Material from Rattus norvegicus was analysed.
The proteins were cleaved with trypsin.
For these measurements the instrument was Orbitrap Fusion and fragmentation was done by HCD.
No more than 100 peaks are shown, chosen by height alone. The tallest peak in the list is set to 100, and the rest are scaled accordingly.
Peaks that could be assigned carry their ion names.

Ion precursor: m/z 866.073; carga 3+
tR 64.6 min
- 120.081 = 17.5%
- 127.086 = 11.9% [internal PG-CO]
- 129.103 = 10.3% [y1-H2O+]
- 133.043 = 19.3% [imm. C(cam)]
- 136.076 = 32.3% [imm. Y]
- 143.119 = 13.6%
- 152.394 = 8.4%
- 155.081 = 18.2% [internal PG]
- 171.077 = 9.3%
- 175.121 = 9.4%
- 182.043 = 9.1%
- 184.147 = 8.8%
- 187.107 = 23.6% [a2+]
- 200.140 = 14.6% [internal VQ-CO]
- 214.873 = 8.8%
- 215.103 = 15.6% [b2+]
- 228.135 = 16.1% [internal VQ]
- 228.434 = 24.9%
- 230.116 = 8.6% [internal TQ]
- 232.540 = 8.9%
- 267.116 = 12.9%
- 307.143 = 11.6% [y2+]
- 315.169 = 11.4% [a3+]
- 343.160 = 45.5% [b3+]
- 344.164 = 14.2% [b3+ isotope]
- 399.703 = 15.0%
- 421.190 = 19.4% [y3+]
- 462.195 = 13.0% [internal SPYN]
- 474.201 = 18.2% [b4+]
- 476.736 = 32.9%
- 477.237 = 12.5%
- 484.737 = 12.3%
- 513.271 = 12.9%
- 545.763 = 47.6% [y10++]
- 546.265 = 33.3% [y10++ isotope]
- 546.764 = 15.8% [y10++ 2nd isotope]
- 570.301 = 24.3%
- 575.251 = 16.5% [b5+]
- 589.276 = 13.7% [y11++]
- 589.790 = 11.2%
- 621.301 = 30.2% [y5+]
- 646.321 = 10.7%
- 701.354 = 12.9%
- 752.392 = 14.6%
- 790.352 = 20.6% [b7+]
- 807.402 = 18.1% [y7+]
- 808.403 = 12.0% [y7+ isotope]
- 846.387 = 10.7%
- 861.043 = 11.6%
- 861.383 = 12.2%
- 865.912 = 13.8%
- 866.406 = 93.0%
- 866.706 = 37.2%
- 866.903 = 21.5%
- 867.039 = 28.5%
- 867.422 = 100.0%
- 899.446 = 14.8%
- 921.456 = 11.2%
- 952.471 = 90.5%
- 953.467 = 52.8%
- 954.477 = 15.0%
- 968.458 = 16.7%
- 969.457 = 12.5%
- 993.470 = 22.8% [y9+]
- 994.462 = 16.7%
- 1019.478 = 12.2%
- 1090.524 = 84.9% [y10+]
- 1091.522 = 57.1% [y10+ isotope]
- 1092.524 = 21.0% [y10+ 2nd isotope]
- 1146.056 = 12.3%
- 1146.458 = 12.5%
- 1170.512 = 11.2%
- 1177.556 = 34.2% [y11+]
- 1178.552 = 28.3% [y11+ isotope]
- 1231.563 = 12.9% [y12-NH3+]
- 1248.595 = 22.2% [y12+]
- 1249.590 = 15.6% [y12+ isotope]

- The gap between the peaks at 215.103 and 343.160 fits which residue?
  The spacing comes out at 128.057. That corresponds to glutamine (Q), residue mass 128.059.

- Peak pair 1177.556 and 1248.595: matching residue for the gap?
  Between the peaks lies a gap of 71.039, matching alanine (A), for which the residue mass is 71.037.

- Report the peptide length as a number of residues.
  It contains 24 residues.

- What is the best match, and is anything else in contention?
  DVQMTQSPYNLAASPGESVSINC[Carbamidomethyl]K
Assignment confidence: firm, 99%